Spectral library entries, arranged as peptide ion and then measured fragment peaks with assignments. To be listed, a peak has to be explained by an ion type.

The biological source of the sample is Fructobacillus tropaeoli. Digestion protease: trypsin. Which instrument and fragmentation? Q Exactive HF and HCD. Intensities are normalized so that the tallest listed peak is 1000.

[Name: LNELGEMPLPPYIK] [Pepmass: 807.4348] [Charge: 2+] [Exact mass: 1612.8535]
peak_mz & intensity & label \\
70.066 & 120 & imm. P \\
84.045 & 43 & imm. E-H2O \\
86.097 & 1000 & imm. L/I \\
102.055 & 88 & imm. E \\
104.053 & 42 & imm. M \\
129.102 & 44 & y1-H2O \\
136.075 & 69 & imm. Y \\
147.113 & 112 & y1 \\
187.071 & 72 & GE internal \\
200.139 & 66 & a2 \\
211.108 & 157 & b2-NH3 \\
211.143 & 54 & PL internal \\
226.081 & 46 & NE-H2O internal \\
228.134 & 603 & b2 \\
244.093 & 199 & NE internal \\
260.196 & 61 & y2 \\
300.156 & 61 & ELG internal \\
339.165 & 49 & b3-H2O \\
340.151 & 140 & b3-NH3 \\
357.176 & 598 & b3 \\
453.236 & 50 & b4-NH3 \\
471.258 & 131 & y8-NH3++ \\
520.309 & 106 & y4 \\
617.365 & 702 & y5 \\
827.502 & 81 & y7 \\
//
Match confidence: 0.99

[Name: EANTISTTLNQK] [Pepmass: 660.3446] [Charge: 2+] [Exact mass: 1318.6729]
peak_mz & intensity & label \\
84.045 & 182 & imm. E-H2O \\
86.097 & 448 & imm. L/I \\
87.056 & 584 & imm. N \\
102.055 & 296 & a1 \\
129.102 & 235 & y1-H2O \\
147.113 & 189 & y1 \\
173.092 & 559 & a2 \\
183.076 & 563 & b2-H2O \\
186.087 & 159 & AN internal \\
188.103 & 398 & NT-CO internal \\
198.087 & 381 & NT-H2O internal \\
201.087 & 335 & b2 \\
216.097 & 547 & NT internal \\
257.161 & 186 & y2-H2O \\
258.144 & 228 & y2-NH3 \\
275.171 & 181 & y2 \\
297.119 & 589 & b3-H2O \\
315.129 & 246 & b3 \\
372.188 & 259 & y3-NH3 \\
389.213 & 641 & y3 \\
398.167 & 1000 & b4-H2O \\
416.178 & 286 & b4 \\
502.298 & 276 & y4 \\
511.250 & 158 & b5-H2O \\
603.345 & 179 & y5 \\
791.424 & 554 & y7 \\
//
Match confidence: 0.99